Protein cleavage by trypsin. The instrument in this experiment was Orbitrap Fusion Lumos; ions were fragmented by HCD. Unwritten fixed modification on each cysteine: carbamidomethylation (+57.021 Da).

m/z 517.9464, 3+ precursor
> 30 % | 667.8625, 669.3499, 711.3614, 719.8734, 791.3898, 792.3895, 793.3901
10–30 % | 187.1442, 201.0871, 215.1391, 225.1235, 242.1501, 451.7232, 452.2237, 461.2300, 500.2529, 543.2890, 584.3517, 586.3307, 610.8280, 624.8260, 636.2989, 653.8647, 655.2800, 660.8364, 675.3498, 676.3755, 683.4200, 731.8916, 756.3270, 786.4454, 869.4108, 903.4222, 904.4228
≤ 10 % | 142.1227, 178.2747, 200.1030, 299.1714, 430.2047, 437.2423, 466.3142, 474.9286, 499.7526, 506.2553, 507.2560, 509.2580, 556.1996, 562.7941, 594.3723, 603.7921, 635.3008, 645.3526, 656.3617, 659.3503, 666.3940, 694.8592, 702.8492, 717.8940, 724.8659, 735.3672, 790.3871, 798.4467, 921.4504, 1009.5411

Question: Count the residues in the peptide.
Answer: 14 residues in total.

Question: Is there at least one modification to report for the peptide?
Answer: No.

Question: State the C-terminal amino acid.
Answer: Alanine (A).

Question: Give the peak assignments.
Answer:
584.35  y5
683.42  y6
798.45  y7
1009.54  y9
669.35  y12++
719.87  y13++
215.14  b2
543.29  b5
869.41  b8
562.79  b10++
667.86  b12++
731.89  b13++
200.10  y2-H2O
201.09  y2-NH3
666.39  y6-NH3
660.84  y12-NH3++
711.36  y13-NH3++
659.35  b12-NH3++
187.14  a2
430.20  int TGRD
466.31  int VRPI

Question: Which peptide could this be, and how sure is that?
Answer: LTGRDPNDVRPIQA, high, 99%

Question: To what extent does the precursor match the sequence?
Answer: m/z calculated: 517.9461. Resulting error: +0.6 ppm.

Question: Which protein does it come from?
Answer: Pinin (PNN, Q9H307, Homo sapiens), residues 29 to 42; number of other genes with the same peptide: 1.

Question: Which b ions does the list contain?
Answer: b2, b5, b8, b10, b12 and b13.